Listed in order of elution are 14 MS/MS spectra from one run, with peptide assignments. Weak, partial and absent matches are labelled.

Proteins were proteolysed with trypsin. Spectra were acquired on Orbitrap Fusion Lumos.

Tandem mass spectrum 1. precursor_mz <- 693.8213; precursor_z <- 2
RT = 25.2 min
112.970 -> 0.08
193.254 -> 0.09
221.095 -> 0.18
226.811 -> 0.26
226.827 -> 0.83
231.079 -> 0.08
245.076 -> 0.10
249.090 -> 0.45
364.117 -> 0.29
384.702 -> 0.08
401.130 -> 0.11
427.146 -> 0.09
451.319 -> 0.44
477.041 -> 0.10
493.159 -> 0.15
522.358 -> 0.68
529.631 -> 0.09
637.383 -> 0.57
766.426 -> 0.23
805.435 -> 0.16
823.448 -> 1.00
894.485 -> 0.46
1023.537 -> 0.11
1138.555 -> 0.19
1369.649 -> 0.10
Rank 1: M[Oxidation]TDEAGEDAK[TMTpro], probability 0.99
Bond coverage: 8 of 9 | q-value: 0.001 | Neutral mass: 1385.628 Da
Annotation: 221.095 -> a2, 231.079 -> b2-H2O, 245.076 -> int(DE), 249.090 -> b2, 364.117 -> b3, 451.319 -> y1, 493.159 -> b4, 522.358 -> y2, 637.383 -> y3, 766.426 -> y4, 805.435 -> y5-H2O, 823.448 -> y5, 894.485 -> y6, 1138.555 -> y8

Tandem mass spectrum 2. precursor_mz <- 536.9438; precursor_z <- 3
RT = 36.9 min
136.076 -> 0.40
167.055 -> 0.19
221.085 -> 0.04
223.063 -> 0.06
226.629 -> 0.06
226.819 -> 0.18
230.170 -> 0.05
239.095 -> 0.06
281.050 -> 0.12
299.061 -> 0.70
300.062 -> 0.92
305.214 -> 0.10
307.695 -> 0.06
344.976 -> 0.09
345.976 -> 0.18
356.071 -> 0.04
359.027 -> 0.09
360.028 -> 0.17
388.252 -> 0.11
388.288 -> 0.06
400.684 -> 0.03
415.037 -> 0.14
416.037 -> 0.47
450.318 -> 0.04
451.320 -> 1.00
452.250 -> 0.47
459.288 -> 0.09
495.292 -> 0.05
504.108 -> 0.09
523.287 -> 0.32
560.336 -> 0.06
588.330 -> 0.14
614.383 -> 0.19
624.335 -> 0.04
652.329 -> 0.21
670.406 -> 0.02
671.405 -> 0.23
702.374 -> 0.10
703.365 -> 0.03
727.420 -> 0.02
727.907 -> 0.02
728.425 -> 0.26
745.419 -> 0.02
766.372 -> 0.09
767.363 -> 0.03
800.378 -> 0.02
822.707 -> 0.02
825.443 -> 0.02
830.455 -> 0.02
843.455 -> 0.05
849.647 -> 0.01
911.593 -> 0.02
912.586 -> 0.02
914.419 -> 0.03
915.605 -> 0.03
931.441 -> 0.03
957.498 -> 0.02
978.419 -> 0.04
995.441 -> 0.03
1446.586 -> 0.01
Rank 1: [TMTpro]-M[Oxidation]AENN[Deamidated]GGYK[TMTpro], probability 0.99
Bond coverage: 8 of 8 | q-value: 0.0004 | Neutral mass: 1607.810 Da
Annotation: 136.076 -> Imm-Y, 305.214 -> cleaved tag, 307.695 -> y2++, 451.320 -> y1, 452.250 -> b1, 459.288 -> b2-CH4SO, 495.292 -> a2, 523.287 -> b2, 588.330 -> b3-CH4SO, 614.383 -> y2, 624.335 -> a3, 652.329 -> b3, 671.405 -> y3, 702.374 -> b4-CH4SO, 728.425 -> y4, 766.372 -> b4, 843.455 -> y5, 931.441 -> b7-CH4SO, 957.498 -> y6, 978.419 -> b7-NH3, 995.441 -> b7

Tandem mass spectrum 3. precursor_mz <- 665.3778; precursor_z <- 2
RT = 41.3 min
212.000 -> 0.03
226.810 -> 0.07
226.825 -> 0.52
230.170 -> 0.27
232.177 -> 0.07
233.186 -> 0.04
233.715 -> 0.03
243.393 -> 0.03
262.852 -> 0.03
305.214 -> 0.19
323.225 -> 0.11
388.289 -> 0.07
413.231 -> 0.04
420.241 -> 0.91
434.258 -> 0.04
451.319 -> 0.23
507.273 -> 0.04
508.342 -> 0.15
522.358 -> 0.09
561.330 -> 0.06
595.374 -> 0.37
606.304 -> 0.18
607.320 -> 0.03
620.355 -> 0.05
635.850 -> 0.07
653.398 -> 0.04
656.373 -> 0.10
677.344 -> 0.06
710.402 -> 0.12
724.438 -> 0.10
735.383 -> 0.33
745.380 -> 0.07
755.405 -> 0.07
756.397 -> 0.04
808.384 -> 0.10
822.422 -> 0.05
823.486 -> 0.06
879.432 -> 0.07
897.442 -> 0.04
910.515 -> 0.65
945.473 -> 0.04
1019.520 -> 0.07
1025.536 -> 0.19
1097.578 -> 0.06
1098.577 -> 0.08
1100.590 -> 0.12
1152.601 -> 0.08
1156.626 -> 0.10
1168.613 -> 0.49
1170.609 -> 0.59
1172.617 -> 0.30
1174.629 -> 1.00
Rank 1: [TMTpro]-N[Deamidated]SLDSGK[TMTpro], probability 0.99
Bond coverage: 6 of 6 | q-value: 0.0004 | Neutral mass: 1328.741 Da
Annotation: 305.214 -> cleaved tag, 420.241 -> b1, 451.319 -> y1, 507.273 -> b2, 508.342 -> y2, 595.374 -> y3, 620.355 -> b3, 656.373 -> prec-H2O++, 710.402 -> y4, 735.383 -> b4, 822.422 -> b5, 823.486 -> y5, 879.432 -> b6, 910.515 -> y6

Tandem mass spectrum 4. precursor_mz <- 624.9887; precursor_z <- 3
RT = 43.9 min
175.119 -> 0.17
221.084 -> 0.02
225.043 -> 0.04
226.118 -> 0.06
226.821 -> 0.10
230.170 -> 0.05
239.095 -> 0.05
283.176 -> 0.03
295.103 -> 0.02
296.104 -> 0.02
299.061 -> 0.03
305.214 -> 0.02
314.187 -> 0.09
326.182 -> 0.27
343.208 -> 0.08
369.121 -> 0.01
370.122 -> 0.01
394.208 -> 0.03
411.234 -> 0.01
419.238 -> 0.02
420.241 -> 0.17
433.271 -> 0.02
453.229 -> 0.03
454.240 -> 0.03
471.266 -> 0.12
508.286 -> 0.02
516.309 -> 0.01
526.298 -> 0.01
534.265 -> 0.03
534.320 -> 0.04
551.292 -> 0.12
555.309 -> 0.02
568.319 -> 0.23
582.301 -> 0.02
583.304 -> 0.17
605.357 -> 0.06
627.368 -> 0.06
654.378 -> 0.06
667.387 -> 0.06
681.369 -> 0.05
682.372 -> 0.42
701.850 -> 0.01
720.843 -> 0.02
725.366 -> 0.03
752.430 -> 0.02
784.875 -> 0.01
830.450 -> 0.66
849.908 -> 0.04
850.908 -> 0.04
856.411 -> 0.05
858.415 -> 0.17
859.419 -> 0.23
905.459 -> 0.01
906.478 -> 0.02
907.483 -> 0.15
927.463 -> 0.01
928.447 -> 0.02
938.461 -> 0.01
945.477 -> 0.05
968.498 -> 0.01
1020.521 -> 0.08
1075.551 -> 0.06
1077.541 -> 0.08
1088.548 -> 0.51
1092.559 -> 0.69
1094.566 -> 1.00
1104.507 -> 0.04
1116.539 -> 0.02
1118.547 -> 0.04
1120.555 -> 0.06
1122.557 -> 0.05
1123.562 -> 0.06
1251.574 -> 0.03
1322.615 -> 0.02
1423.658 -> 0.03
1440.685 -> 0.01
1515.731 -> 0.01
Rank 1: [TMTpro]-QTAFSQ[Deamidated]YDRPQAR, probability 0.85
Bond coverage: 8 of 12 | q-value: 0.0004 | Neutral mass: 1871.944 Da
Annotation: 175.119 -> y1, 305.214 -> cleaved tag, 314.187 -> y5++, 433.271 -> b1, 453.229 -> y7++, 454.240 -> y4-NH3, 471.266 -> y4, 516.309 -> b2-H2O, 534.320 -> b2, 605.357 -> b3, 627.368 -> y5, 701.850 -> b9++, 720.843 -> y12++, 725.366 -> y6-NH3, 752.430 -> b4, 905.459 -> y7, 968.498 -> b6, 1104.507 -> y9-NH3, 1251.574 -> y10-NH3, 1322.615 -> y11-NH3, 1423.658 -> y12-NH3, 1440.685 -> y12

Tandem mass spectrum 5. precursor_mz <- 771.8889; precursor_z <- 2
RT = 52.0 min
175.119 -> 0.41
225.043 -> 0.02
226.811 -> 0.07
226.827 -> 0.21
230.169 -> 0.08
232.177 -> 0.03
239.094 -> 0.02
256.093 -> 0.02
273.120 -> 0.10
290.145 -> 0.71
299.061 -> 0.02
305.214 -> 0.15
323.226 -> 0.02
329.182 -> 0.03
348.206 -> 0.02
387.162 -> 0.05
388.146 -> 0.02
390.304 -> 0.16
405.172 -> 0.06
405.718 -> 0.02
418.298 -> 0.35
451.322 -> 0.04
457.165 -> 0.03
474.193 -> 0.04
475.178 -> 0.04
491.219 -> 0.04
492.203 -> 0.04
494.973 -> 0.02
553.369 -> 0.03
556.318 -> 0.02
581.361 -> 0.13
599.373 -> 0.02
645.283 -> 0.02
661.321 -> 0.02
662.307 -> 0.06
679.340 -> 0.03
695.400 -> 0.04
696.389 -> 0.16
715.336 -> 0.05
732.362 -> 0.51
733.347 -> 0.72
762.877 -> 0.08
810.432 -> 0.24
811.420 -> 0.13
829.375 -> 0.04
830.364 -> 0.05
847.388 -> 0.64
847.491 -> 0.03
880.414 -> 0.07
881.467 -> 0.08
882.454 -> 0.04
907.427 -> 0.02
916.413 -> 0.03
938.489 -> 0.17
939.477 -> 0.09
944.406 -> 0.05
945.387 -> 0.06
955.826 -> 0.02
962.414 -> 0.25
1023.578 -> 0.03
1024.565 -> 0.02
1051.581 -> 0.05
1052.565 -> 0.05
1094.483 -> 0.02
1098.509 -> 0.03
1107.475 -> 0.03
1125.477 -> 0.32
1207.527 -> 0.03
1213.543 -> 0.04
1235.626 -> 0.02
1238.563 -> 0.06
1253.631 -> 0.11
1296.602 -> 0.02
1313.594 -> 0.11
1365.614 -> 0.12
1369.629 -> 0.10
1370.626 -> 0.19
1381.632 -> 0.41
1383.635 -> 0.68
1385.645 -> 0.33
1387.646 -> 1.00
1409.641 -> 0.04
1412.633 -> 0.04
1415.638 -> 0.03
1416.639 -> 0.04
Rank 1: [TMTpro]-LYNDAGISN[Deamidated]DR, probability 0.99
Bond coverage: 10 of 10 | Neutral mass: 1541.763 Da
Annotation: 175.119 -> y1, 273.120 -> y2-NH3, 290.145 -> y2, 305.214 -> cleaved tag, 329.182 -> int(AGIS), 387.162 -> y3-H2O, 388.146 -> y3-NH3, 390.304 -> a1, 405.172 -> y3, 418.298 -> b1, 474.193 -> y4-H2O, 475.178 -> y4-NH3, 492.203 -> y4, 553.369 -> a2, 581.361 -> b2, 645.283 -> y6-NH3, 662.307 -> y6, 695.400 -> b3, 715.336 -> y7-H2O, 733.347 -> y7, 762.877 -> prec-H2O++, 810.432 -> b4, 830.364 -> y8-H2O, 881.467 -> b5, 938.489 -> b6, 944.406 -> y9-H2O, 945.387 -> y9-NH3, 962.414 -> y9, 1023.578 -> a7, 1051.581 -> b7, 1107.475 -> y10-H2O, 1125.477 -> y10, 1235.626 -> b9-H2O, 1253.631 -> b9

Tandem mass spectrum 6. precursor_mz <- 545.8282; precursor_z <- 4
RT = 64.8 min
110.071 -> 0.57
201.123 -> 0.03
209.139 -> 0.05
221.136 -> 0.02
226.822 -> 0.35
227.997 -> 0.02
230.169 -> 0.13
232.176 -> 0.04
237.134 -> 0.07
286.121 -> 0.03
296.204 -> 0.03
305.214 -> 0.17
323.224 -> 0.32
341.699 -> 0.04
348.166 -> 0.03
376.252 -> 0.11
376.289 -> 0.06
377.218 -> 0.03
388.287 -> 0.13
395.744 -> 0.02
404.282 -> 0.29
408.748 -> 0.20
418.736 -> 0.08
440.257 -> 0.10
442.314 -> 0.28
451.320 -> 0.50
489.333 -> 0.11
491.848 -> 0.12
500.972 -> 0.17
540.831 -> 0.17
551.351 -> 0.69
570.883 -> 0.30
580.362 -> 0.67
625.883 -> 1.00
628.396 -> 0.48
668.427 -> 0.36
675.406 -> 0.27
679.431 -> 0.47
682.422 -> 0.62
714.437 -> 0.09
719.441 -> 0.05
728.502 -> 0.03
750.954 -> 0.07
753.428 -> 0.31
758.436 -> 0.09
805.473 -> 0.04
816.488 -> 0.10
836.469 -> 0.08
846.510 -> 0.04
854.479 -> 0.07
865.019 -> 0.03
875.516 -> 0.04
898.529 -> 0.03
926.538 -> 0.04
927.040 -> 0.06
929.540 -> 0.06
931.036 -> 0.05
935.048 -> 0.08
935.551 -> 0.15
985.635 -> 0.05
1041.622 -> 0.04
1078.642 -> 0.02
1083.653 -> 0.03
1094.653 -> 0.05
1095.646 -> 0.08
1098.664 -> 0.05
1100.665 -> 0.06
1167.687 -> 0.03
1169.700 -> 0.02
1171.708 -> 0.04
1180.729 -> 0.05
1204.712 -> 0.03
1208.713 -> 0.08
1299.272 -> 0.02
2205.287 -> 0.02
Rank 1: [TMTpro]-VFMATAN[Deamidated]GTVK[TMTpro]K[TMTpro], probability 0.90
Bond coverage: 9 of 11 | Neutral mass: 2179.284 Da
Annotation: 305.214 -> cleaved tag, 376.289 -> a1, 404.282 -> b1, 442.314 -> y2++, 451.320 -> y1, 491.848 -> y3++, 551.351 -> b2, 570.883 -> y5++, 628.396 -> y6++, 714.437 -> y8++, 753.428 -> b4, 836.469 -> b5-H2O, 854.479 -> b5

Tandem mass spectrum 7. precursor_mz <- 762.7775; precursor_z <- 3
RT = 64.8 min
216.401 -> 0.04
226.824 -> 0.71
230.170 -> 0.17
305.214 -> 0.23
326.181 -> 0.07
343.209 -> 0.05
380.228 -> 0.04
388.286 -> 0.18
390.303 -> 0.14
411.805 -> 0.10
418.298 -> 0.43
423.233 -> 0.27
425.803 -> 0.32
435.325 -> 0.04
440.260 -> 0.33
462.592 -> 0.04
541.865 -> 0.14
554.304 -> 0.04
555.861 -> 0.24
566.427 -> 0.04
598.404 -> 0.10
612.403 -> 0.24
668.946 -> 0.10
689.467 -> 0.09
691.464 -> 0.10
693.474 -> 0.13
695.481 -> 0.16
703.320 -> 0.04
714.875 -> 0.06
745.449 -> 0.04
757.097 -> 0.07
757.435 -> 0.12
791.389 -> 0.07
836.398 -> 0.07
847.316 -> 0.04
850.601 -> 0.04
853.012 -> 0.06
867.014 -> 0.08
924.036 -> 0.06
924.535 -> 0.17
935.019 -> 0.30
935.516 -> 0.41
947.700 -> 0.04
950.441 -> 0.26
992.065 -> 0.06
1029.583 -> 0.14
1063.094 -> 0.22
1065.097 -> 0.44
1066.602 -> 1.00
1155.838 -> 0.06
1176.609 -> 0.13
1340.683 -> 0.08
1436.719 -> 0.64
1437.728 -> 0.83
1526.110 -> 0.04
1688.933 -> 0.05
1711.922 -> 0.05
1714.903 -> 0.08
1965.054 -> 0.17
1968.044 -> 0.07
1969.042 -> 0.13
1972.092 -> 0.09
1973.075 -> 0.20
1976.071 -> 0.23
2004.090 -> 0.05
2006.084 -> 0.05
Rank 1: [TMTpro]-IK[TMTpro]PYLLNN[Ammonia-loss]GQNPPAR, probability 0.35; [TMTpro]-IK[TMTpro]PYLLN[Ammonia-loss]NGQNPPAR, probability 0.20; [TMTpro]-IK[TMTpro]PYLLNNGQ[Ammonia-loss]NPPAR, probability 0.15
Too few site-determining ions to place the modification firmly.
Neutral mass: 2285.311 Da
Annotation, taking the likeliest candidate: 305.214 -> cleaved tag, 326.181 -> y3-NH3, 343.209 -> y3, 390.303 -> a1, 418.298 -> b1, 423.233 -> y4-NH3, 425.803 -> b2++, 440.260 -> y4, 554.304 -> y5, 555.861 -> b4++, 612.403 -> b5++, 668.946 -> b6++, 757.097 -> prec-NH3+++, 757.435 -> prec-NH3+++ isotope, 836.398 -> y8, 850.601 -> b2, 867.014 -> b10++, 924.036 -> b11++, 935.019 -> y14++, 935.516 -> y14++ isotope, 950.441 -> y9, 1176.609 -> y11, 1436.719 -> y13, 1437.728 -> y13 isotope

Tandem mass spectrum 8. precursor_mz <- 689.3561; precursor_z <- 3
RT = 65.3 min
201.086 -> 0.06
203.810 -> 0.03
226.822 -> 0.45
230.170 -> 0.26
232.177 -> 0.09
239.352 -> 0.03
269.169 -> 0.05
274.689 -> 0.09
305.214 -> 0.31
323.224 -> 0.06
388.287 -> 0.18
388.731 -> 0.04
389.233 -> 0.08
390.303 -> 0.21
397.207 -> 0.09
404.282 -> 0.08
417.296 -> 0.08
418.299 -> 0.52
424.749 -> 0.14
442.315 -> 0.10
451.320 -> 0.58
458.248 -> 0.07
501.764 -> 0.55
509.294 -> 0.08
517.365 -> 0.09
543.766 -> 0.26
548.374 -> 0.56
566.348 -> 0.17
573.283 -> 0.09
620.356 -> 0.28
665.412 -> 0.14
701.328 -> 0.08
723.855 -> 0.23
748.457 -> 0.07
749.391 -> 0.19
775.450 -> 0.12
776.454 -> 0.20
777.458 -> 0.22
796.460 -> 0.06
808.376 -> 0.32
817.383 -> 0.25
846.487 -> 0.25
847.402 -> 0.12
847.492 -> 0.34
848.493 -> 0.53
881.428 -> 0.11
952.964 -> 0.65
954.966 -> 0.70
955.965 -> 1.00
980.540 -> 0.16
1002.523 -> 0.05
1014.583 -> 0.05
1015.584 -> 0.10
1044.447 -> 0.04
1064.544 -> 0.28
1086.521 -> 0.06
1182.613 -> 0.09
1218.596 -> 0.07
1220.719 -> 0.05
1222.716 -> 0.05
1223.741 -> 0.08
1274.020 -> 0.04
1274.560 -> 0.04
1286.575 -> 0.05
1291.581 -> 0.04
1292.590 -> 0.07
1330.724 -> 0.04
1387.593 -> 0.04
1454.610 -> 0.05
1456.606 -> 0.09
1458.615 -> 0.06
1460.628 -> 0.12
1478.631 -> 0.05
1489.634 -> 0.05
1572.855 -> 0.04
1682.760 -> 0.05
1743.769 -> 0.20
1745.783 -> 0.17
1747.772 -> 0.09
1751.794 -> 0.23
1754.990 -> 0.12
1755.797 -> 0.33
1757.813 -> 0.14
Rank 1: unassigned
Neutral mass: 2065.046 Da

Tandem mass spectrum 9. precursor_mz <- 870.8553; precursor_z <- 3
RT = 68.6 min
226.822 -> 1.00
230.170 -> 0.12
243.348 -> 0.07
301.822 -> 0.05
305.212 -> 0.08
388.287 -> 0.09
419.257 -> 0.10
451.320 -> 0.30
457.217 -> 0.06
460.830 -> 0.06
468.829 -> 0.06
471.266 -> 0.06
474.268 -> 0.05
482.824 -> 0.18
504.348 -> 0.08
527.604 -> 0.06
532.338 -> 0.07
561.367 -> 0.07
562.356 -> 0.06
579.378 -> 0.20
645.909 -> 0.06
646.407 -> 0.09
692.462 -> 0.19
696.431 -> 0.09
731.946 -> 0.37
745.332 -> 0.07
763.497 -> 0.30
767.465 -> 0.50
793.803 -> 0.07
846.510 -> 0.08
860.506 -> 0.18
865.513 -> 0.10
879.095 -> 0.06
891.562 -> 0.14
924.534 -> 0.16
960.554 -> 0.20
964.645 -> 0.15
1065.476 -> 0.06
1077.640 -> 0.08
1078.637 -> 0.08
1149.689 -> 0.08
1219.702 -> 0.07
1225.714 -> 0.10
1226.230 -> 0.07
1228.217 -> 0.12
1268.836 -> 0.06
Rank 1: [TMTpro]-NIK[TMTpro]PTQTAAWQALQK[TMTpro], probability 0.75
Neutral mass: 2609.544 Da
Annotation: 305.212 -> cleaved tag, 419.257 -> b1, 451.320 -> y1, 457.217 -> int(AAWQ), 482.824 -> b3++, 504.348 -> a2, 532.338 -> b2, 561.367 -> y2-H2O, 562.356 -> y2-NH3, 579.378 -> y2, 645.909 -> b6++, 646.407 -> b6++ isotope, 692.462 -> y3, 696.431 -> b7++, 731.946 -> b8++, 763.497 -> y4, 767.465 -> b9++, 860.506 -> b10++, 891.562 -> y5, 924.534 -> b11++, 964.645 -> b3, 1077.640 -> y6, 1078.637 -> y6 isotope, 1219.702 -> y8

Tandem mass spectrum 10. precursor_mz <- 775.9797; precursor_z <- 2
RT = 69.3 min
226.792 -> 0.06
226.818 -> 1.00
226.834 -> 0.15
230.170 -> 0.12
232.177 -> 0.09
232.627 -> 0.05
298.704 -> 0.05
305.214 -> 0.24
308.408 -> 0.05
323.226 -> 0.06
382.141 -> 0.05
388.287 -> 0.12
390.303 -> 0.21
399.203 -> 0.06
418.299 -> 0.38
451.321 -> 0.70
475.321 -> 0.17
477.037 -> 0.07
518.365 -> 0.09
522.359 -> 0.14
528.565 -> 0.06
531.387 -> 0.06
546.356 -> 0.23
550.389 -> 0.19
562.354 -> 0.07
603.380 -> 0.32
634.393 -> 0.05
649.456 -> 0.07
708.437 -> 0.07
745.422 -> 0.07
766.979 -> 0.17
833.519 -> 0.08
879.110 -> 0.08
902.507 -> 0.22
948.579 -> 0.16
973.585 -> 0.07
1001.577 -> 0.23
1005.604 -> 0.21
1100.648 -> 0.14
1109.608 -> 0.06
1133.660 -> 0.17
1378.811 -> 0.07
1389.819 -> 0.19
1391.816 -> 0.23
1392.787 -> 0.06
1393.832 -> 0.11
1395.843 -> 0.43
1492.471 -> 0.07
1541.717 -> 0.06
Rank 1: [TMTpro]-IGAGPW[Oxidation]VVK[TMTpro], probability 0.65; [TMTpro]-IGAGP[Oxidation]WVVK[TMTpro], probability 0.10
Too few site-determining ions to place the modification firmly.
Neutral mass: 1549.945 Da
Annotation, taking the likeliest candidate: 305.214 -> cleaved tag, 390.303 -> a1, 399.203 -> int(PW[Oxidation]V), 418.299 -> b1, 451.321 -> y1, 475.321 -> b2, 518.365 -> a3, 546.356 -> b3, 550.389 -> y2, 603.380 -> b4, 649.456 -> y3, 766.979 -> prec-H2O++, 833.519 -> y4-H2O, 902.507 -> b6, 948.579 -> y5, 973.585 -> a7, 1001.577 -> b7, 1005.604 -> y6, 1100.648 -> b8, 1133.660 -> y8

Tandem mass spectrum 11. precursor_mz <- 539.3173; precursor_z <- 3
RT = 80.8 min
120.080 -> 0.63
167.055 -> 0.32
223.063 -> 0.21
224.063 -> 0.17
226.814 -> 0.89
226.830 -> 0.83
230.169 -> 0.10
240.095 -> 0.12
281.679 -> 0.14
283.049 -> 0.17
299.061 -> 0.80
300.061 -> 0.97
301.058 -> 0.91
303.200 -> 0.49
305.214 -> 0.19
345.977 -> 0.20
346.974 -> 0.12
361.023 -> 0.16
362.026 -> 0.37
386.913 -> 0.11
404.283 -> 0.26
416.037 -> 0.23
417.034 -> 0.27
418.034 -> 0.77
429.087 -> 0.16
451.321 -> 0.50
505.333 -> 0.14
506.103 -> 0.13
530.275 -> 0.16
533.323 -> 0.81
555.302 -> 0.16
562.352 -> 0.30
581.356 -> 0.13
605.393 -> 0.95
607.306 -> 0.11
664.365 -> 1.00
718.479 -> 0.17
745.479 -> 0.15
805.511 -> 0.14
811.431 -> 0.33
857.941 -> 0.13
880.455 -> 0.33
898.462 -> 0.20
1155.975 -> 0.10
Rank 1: [TMTpro]-VEMFSLAT[Dehydrated]K[TMTpro], probability 0.90
Bond coverage: 7 of 8 | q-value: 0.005 | Neutral mass: 1614.930 Da
Annotation: 120.080 -> Imm-F, 303.200 -> y3++, 305.214 -> cleaved tag, 404.283 -> b1, 451.321 -> y1, 505.333 -> a2, 533.323 -> b2, 605.393 -> y3, 664.365 -> b3, 718.479 -> y4, 805.511 -> y5, 811.431 -> b4, 880.455 -> b5-H2O, 898.462 -> b5

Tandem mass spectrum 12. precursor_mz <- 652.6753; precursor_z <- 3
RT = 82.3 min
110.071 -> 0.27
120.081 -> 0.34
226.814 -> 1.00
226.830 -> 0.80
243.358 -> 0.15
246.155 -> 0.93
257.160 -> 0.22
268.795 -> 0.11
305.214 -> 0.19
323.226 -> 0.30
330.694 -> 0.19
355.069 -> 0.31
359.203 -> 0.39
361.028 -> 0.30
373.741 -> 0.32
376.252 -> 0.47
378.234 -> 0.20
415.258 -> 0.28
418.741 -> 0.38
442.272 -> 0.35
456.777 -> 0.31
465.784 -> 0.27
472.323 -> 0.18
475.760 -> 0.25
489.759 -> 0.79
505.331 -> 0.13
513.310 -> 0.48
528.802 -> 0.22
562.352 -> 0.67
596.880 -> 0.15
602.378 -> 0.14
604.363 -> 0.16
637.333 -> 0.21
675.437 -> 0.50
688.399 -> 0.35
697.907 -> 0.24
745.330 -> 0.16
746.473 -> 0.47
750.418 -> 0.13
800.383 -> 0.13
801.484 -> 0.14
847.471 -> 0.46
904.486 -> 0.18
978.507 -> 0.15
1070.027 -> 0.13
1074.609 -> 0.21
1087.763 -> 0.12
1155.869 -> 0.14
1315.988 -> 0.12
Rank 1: [TMTpro]-AHFGFNMPILYN[Deamidated]AR, probability 0.98
Bond coverage: 9 of 13 | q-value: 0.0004 | Neutral mass: 1955.004 Da
Annotation: 110.071 -> Imm-H, 120.081 -> Imm-F, 246.155 -> y2, 257.160 -> b2++, 305.214 -> cleaved tag, 330.694 -> b3++, 359.203 -> b4++, 376.252 -> b1, 489.759 -> b6++, 513.310 -> b2, 637.333 -> y5, 750.418 -> y6, 847.471 -> y7, 978.507 -> b6

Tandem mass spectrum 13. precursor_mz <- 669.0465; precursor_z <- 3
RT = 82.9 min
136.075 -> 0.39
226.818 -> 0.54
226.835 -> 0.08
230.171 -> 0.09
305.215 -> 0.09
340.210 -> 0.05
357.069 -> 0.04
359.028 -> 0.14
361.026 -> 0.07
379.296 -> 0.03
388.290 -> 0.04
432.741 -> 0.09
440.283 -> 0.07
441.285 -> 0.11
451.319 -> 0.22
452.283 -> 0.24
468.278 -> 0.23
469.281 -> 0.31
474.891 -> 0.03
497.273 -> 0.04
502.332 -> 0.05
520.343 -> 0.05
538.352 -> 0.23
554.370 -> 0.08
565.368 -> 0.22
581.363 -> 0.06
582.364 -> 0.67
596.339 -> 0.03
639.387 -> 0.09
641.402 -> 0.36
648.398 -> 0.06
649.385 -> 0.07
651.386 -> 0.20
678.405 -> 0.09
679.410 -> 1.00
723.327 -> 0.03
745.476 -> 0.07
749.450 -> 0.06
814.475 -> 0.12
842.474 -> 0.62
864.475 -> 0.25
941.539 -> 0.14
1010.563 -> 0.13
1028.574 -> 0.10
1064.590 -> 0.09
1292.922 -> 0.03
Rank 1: [TMTpro]-FLNYVSLDT[Dehydrated]QSK[TMTpro], probability 0.80; [TMTpro]-FLNYVSLD[Dehydrated]TQSK[TMTpro], probability 0.10
Too few site-determining ions to place the modification firmly.
Neutral mass: 2004.118 Da
Annotation, taking the likeliest candidate: 136.075 -> Imm-Y, 305.215 -> cleaved tag, 432.741 -> y5++, 451.319 -> y1, 452.283 -> b1, 520.343 -> y2-H2O, 538.352 -> y2, 565.368 -> b2, 648.398 -> y3-H2O, 649.385 -> y3-NH3, 679.410 -> b3, 749.450 -> y4, 814.475 -> a4, 842.474 -> b4, 864.475 -> y5, 941.539 -> b5, 1010.563 -> b6-H2O, 1028.574 -> b6, 1064.590 -> y7

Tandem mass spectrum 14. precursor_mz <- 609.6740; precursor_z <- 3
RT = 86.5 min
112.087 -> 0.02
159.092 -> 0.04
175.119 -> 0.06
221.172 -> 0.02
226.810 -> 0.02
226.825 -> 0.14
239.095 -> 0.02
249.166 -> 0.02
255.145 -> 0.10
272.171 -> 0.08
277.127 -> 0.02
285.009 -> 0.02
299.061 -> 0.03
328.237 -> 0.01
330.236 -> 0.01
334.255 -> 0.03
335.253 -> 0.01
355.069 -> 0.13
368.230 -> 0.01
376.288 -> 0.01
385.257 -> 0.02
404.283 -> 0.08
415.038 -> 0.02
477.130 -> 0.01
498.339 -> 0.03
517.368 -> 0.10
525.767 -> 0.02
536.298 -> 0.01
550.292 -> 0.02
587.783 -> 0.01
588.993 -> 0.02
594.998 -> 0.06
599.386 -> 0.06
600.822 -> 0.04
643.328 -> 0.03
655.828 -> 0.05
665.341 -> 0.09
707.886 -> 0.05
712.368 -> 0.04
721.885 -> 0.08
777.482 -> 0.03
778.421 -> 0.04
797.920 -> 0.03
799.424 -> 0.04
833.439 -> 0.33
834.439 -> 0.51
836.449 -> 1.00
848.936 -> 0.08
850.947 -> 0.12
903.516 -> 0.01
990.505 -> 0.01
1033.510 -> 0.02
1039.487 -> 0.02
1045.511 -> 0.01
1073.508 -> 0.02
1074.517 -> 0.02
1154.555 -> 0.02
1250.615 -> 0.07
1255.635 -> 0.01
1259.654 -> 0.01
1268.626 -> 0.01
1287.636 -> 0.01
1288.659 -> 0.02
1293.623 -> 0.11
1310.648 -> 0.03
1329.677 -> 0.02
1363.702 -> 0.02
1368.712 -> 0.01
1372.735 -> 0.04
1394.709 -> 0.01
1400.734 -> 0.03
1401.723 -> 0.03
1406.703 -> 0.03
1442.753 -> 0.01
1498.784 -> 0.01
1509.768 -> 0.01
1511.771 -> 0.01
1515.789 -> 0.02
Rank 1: [TMTpro]-VIPYWNETILPR plus a sodium ion in place of a proton (+21.982 Da), site not determined, probability 0.90
Neutral mass: 1826.000 Da
Annotation: 112.087 -> Imm-R-NH3, 159.092 -> Imm-W, 175.119 -> y1, 255.145 -> y2-NH3, 272.171 -> y2, 368.230 -> y3-NH3, 376.288 -> a1, 385.257 -> y3, 404.283 -> b1, 498.339 -> y4, 517.368 -> b2, 525.767 -> y8++, 599.386 -> y5, 655.828 -> y10++, 712.368 -> y11++, 777.482 -> b4, 1033.510 -> y8-NH3, 1293.623 -> y10-NH3, 1310.648 -> y10, 1329.677 -> b8, 1406.703 -> y11-NH3, 1442.753 -> b9